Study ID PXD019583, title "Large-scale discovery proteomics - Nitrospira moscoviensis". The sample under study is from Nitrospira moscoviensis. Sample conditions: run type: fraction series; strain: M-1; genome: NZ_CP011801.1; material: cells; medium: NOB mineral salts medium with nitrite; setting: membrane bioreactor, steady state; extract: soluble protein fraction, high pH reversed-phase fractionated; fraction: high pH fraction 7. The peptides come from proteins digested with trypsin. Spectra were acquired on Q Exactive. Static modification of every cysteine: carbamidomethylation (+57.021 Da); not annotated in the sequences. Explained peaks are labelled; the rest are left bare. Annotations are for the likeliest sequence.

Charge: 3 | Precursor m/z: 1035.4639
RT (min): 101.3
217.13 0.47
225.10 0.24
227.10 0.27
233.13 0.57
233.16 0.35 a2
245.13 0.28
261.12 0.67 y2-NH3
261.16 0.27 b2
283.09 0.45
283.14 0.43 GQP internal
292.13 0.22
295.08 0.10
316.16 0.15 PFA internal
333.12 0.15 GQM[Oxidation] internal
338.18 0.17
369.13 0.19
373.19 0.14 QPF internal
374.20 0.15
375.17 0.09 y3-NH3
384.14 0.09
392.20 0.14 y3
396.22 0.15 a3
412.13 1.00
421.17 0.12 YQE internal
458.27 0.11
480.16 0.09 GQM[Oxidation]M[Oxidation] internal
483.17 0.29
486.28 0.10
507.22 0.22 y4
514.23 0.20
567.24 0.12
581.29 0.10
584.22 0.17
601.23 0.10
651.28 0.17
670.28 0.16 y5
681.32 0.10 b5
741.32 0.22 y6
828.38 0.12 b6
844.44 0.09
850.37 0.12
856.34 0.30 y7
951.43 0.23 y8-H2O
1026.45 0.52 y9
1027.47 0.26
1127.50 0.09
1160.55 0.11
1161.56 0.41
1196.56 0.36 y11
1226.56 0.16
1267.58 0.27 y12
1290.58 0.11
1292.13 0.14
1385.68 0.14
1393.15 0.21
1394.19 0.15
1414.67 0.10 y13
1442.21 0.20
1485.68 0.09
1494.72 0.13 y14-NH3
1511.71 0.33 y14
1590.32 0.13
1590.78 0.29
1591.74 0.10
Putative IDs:
1. FLYQEFTGQM[Oxidation]M[Oxidation]GQPFAGIGIDAYDNMK (confident)
Cleavages seen: 13 of 26 | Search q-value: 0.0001 | Organism: Nitrospira moscoviensis | Neutral mass: 3103.370 Da